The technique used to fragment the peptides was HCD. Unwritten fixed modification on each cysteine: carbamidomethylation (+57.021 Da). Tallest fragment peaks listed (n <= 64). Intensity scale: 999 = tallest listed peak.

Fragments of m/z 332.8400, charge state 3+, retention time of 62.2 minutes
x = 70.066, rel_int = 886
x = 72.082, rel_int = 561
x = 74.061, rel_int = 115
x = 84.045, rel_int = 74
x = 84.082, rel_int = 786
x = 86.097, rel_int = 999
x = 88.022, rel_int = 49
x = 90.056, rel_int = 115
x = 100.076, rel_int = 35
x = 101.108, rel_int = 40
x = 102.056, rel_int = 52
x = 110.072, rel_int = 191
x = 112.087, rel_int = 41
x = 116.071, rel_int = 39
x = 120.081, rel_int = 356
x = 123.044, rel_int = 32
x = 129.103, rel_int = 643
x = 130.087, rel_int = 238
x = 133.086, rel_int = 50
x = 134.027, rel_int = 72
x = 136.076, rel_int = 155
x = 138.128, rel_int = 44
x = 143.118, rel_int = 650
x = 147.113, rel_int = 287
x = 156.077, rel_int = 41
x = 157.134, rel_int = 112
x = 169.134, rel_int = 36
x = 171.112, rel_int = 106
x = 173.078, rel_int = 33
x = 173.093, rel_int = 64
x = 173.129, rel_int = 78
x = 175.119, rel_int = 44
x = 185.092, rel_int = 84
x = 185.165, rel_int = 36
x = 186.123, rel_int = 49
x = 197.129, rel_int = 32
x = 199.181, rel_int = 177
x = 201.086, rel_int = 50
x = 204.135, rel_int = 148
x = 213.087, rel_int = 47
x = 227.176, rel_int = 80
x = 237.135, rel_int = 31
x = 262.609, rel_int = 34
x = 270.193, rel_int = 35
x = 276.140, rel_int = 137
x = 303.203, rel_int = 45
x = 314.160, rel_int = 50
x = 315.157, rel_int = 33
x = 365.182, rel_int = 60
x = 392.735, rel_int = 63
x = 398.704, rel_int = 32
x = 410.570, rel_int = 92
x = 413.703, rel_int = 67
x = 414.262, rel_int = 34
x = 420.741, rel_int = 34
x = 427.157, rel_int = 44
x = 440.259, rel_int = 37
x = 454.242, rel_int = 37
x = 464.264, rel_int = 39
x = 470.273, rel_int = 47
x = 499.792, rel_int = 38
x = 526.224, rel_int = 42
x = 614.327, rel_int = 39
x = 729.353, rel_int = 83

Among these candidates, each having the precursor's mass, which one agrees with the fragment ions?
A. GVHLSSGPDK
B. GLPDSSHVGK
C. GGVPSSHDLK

B
Matched b and y ions per candidate: 2 for A, 10 for B and 2 for C.

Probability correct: 0.90
Peak identities: 86.097 is imm. L/I, 70.066 is imm. P, 84.082 is imm. K-NH3, 143.118 is a2, 129.103 is y1-H2O, 72.082 is imm. V, 147.113 is y1, 130.087 is y1-NH3, 110.072 is imm. H, 204.135 is y2, 276.140 is y8^3, 74.061 is y1^2, 171.112 is b2, 185.092 is int. PD-CO, 729.353 is y7, 413.703 is y8^2, 365.182 is y7^2, 186.123 is y2-H2O, 213.087 is int. PD, 303.203 is y3, 427.157 is int. DSSH, 101.108 is imm. K, 614.327 is y6, 440.259 is y4, 237.135 is int. HV